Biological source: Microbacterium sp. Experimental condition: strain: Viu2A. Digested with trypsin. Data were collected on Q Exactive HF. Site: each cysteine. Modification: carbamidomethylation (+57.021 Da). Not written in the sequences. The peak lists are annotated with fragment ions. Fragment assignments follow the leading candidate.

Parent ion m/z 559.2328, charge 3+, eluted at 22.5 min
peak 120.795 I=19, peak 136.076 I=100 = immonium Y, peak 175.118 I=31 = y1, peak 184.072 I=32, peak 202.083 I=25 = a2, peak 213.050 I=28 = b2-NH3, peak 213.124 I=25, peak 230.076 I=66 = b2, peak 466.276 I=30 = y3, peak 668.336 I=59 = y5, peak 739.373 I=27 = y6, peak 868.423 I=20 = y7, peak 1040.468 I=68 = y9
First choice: NDEYNGDEASDYKR (prob. 99%)
Modified residues: none
Molecular formula: C68H98N20O30
Explained intensity: 86%
Bond coverage: 7 of 13
Residues the ladder does not order: N1-D2, E3-N5, G6-D7, S10-D11, Y12-K13